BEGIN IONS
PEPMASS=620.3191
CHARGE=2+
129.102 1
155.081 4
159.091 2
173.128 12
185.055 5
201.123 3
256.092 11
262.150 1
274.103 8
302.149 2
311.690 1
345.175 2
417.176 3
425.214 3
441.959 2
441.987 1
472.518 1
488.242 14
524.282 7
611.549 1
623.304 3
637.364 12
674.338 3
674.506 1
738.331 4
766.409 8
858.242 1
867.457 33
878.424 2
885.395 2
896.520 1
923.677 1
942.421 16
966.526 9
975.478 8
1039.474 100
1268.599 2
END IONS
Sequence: DSAVTEIVYSR
Estimated confidence: 90%
Alternatives: none found
Modifications: none
Formula: C53H86N14O20
Calculated monoisotopic mass: 1238.6143 Da
Precursor error: +7.5 ppm
Intensity explained: 33%
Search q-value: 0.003
Observed mass: 1238.624 Da
Order taken from the database: D1-A3, S10-R11
Fragment ions: 185.055 is b2-H2O | 256.092 is b3-H2O | 262.150 is y2 | 274.103 is b3 | 425.214 is y3 | 524.282 is y4 | 637.364 is y5 | 766.409 is y6 | 867.457 is y7 | 966.526 is y8

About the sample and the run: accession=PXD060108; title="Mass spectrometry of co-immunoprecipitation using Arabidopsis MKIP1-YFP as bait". Sample from Arabidopsis thaliana. Soluble leaf proteins immunoprecipitated with anti-YFP µMACS beads; TCA precipitation, microwave trypsin digestion, optional Phoenix cleanup; nanoAcquity C18 90-min gradient, Q Exactive DDA top12 HCD; MaxQuant. Experimental condition: strain: Col-0; extract: anti-YFP co-immunoprecipitate. Peptides were produced with trypsin as the protease. Instrument of acquisition: Q Exactive. Note that fragments of known charge are reported as if singly charged.